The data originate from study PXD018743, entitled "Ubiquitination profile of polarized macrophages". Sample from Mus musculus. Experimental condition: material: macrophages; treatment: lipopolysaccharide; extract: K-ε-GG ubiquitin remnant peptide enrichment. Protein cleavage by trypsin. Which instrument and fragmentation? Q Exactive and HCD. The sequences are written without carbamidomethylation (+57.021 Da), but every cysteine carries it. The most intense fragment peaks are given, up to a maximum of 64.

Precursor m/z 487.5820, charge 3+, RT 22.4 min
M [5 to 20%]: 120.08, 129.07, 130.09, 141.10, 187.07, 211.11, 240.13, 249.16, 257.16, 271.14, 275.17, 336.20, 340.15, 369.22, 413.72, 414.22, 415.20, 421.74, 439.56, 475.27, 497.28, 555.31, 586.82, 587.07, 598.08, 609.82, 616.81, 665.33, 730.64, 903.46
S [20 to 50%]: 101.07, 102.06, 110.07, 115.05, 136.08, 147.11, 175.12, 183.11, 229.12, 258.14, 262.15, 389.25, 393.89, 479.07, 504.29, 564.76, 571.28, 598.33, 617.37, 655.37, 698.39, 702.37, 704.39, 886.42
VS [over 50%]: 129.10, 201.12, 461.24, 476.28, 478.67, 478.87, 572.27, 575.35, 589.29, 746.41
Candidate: IDSK(gg)NSLQGEQK, probability 99%
Mods: a diglycine remnant of ubiquitin on K4
Mass error: -1.7 ppm
Precursor neutral mass: 1459.724 Da
Annotated peaks:
  147.11 y1
  275.17 y2
  461.24 y4
  589.29 y5
  702.37 y6
  903.46 y8
  616.81 y10²⁺
  229.12 b2
  129.10 y1-H2O
  130.09 y1-NH3
  257.16 y2-H2O
  258.14 y2-NH3
  571.28 y5-H2O
  572.27 y5-NH3
  886.42 y8-NH3
  665.33 y11-H2O²⁺
  211.11 b2-H2O
  201.12 a2
  101.07 Imm-Q
  102.06 Imm-E